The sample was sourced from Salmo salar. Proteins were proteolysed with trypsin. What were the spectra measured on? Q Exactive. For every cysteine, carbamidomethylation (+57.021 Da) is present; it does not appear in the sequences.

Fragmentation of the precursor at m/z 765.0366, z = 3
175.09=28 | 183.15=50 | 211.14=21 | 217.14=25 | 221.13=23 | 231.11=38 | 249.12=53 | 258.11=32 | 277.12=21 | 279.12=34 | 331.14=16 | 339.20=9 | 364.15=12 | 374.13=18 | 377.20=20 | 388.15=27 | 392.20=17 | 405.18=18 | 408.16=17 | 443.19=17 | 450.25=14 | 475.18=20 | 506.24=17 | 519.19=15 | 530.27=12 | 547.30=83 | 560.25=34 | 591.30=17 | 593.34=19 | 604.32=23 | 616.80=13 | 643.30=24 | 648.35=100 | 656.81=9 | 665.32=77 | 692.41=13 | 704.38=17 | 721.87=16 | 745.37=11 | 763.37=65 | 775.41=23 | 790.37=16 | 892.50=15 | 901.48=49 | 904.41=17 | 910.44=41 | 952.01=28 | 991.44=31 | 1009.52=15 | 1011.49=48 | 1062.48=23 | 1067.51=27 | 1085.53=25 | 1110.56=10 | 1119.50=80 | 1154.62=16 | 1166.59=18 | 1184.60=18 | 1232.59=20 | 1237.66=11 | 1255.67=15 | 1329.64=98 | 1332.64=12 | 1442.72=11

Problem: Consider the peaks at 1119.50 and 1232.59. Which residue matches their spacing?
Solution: Subtraction gives 113.09, which matches the residue mass of leucine or isoleucine (L/I) (113.08).

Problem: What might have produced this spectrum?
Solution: AMQEFMILPIGASNFHEAMR
P(correct): 0.99

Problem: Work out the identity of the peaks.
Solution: 377.20 is y(3), 506.24 is y(4), 643.30 is y(5), 790.37 is y(6), 904.41 is y(7), 991.44 is y(8), 1062.48 is y(9), 1119.50 is y(10), 560.25 is y(10) 2+, 1232.59 is y(11), 616.80 is y(11) 2+, 1329.64 is y(12), 665.32 is y(12) 2+, 1442.72 is y(13), 721.87 is y(13) 2+, 331.14 is b(3), 656.81 is y(12)-NH3 2+, 175.09 is a(2), 339.20 is int PIGA, 392.20 is int FMI, 405.18 is int QEF, 408.16 is int EFM

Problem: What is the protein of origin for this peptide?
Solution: Beta-enolase (ENO3, B5DGQ7), residues 164 to 183; it is shared, with other genes numbering 2.